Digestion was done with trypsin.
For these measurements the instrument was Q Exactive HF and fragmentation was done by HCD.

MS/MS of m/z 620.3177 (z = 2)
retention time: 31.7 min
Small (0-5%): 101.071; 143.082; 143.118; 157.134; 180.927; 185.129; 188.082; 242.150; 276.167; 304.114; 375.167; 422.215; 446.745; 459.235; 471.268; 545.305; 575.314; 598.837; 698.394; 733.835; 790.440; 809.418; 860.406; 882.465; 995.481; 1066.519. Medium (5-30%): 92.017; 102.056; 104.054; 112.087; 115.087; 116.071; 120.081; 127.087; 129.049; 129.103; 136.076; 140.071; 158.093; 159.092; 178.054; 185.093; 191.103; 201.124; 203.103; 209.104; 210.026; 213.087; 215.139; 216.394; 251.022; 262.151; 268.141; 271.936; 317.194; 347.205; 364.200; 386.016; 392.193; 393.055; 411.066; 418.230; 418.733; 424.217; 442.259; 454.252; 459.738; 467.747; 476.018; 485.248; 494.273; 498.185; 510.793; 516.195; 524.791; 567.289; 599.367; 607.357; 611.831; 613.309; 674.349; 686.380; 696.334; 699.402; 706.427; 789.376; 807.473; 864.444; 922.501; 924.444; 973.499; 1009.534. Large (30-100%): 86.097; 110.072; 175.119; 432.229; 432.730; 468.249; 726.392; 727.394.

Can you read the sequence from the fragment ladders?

Given a precursor m/z of 620.3177 and a charge of 2+, the neutral mass equals 1238.621 Da.

The y series is read from the C-terminus and starts from water plus a proton (19.018):
y1 175.119: +156.101 = R
y2 276.167: +101.048 = T
y3 347.205: +71.038 = A
y4 494.273: +147.068 = F
y5 607.357: +113.084 = L/I
y6 706.427: +99.070 = V
y7 807.473: +101.046 = T
y8 922.501: +115.028 = D
y9 1009.534: +87.033 = S
How far from the last y ion to MH+? 230.09 = maybe E + T, or M + V; order not shown

Partial sequence: <gap 230.09>SDTVLFATR. Each L may be isoleucine.

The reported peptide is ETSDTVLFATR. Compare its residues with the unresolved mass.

ET accounts for the 230.09 gap (calc. 230.090).
Its calculated mass is 1238.614 Da, and the precursor gives 1238.621.

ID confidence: 99%
Peak assignments: imm(L/I) at 86.097, a1+ at 102.056, imm(R-NH3) at 112.087, imm(F) at 120.081, y1-NH3+ at 158.093, y1+ at 175.119, a2+ at 203.103, b2-H2O+ at 213.087, y2+ at 276.167, y3+ at 347.205, y4+ at 494.273, b5-H2O+ at 516.195, y5+ at 607.357, y6+ at 706.427, y7-NH3+ at 790.440, y7+ at 807.473, y8+ at 922.501, y9+ at 1009.534